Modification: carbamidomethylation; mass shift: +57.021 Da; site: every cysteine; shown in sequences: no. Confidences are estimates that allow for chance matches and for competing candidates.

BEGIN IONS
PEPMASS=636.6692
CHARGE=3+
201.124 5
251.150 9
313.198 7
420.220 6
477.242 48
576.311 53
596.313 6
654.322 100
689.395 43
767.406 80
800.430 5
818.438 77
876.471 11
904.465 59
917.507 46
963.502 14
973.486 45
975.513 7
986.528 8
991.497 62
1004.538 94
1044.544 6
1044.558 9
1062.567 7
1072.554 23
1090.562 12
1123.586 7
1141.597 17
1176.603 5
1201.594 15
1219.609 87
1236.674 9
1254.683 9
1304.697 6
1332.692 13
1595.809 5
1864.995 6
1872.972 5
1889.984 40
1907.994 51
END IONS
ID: (+43.01)-LRPEDIHSVEIVGGSTR 90%
Intensity explained: 92%; Bonds covered: 10 of 16
Fragment annotation: internal-IH 251.150 | b(2) 313.198 | y(4) 420.220 | y(5) 477.242 | y(6) 576.311 | b(5) 654.322 | y(7) 689.395 | b(6) 767.406 | y(8)-H2O 800.430 | y(8) 818.438 | a(7) 876.471 | b(7) 904.465 | y(9) 917.507 | a(8) 963.502 | b(8)-H2O 973.486 | y(10)-H2O 986.528 | b(8) 991.497 | y(10) 1004.538 | a(9) 1062.567 | b(9)-H2O 1072.554 | b(9) 1090.562 | y(11)-H2O 1123.586 | y(11) 1141.597 | b(10)-H2O 1201.594 | b(10) 1219.609 | y(12)-H2O 1236.674 | y(12) 1254.683 | a(11) 1304.697 | b(11) 1332.692 | y(15) 1595.809 | p 1907.994

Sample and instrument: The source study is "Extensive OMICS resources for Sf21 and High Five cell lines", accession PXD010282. The study's record names Spodoptera frugiperda and Trichoplusia ni. The sample: strain: High Five; material: cells; extract: tryptic peptides, high pH reversed-phase prefractionated; method: MaxQuant Andromeda peak list, HCD FTMS. Cleaved with trypsin. Fragments with a clear isotope pattern were recalculated as singly charged ions.